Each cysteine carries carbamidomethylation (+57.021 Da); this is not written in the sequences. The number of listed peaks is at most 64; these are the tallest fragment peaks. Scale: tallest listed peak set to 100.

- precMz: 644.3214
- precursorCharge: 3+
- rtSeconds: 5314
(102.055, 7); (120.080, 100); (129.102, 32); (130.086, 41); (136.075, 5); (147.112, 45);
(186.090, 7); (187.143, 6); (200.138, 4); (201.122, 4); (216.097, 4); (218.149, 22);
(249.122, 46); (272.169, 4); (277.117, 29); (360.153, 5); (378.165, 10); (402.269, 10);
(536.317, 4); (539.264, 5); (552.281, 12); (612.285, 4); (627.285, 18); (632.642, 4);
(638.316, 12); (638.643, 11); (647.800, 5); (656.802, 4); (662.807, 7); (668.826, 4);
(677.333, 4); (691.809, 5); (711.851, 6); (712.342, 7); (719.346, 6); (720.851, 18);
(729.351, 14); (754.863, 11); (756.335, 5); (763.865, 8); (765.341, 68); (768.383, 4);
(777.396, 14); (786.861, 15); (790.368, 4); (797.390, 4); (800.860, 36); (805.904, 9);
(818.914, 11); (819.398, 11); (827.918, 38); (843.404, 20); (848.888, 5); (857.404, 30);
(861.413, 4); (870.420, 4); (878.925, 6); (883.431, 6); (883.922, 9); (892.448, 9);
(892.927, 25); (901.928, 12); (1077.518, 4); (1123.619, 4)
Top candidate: FETLSYLPPLSQDALAK + a calcium ion in place of two protons (+37.947 Da) (site open)
Assignment confidence: 0.90
Measured neutral mass: 1929.942 Da
Peak identities: 147.112 (y1), 218.149 (y2), 402.269 (y4), 1077.518 (y10), 539.264 (y10++), 677.333 (y12++), 720.851 (y13++), 777.396 (y14++), 827.918 (y15++), 552.281 (y15+++), 277.117 (b2), 378.165 (b3), 129.102 (y1-H2O), 130.086 (y1-NH3), 200.138 (y2-H2O), 201.122 (y2-NH3), 668.826 (y12-NH3++), 711.851 (y13-H2O++), 712.342 (y13-NH3++), 768.383 (y14-H2O++), 818.914 (y15-H2O++), 819.398 (y15-NH3++), 883.922 (y16-NH3++), 360.153 (b3-H2O), 249.122 (a2), 638.316 (p-H2O+++), 638.643 (p-NH3+++), 216.097 (internal SQ), 102.055 (imm(E)), 120.080 (imm(F)), 136.075 (imm(Y))

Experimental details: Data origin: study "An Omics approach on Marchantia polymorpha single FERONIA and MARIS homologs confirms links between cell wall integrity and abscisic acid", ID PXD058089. Sample from Marchantia polymorpha. Cleavage enzyme: trypsin. Mass spectrometer Q Exactive Plus, fragmentation HCD.